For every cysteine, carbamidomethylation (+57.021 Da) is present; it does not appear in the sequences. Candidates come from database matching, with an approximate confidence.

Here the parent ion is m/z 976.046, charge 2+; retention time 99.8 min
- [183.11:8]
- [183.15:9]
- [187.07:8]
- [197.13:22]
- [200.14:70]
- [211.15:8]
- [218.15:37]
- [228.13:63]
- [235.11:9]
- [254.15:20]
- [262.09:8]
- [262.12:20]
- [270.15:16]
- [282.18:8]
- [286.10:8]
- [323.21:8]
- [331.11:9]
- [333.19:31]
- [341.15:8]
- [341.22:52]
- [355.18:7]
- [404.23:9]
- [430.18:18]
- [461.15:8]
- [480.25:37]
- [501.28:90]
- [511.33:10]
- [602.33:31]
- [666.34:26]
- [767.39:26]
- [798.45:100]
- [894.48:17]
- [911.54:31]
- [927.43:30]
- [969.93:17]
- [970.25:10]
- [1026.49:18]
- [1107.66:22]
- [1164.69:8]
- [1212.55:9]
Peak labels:
  333.19 y2
  404.23 y3
  501.28 y4
  602.33 y5
  798.45 y7
  911.54 y8
  1107.66 y10
  1164.69 y11
  228.13 b2
  341.22 b3
  323.21 b3-H2O
  200.14 a2
  183.15 internal-LP-CO
  197.13 internal-PV
  211.15 internal-LP
  254.15 internal-GPV
  262.12 internal-FN
  270.15 internal-TPA
  355.18 internal-PAW
Leading candidate: NLLAGGFNGPVLPVTPAWK (99%)
Share of listed intensity explained: 65% | Backbone bonds with an ion: 10 of 18 | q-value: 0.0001 | Measured neutral mass: 1950.077 Da

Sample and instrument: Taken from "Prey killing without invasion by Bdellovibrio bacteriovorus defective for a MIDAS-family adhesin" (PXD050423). Sample details: organism: Escherichia coli prey with Bdellovibrio bacteriovorus predator; strain: B. bacteriovorus HD100 Δbd0875 on E. coli S17-1; material: empty bdelloplasts enriched by Percoll gradient; genotype: predator deletion of bd0875 (MIDAS adhesin). Protease for the digest: trypsin. Instrument = Q Exactive; fragmentation = HCD.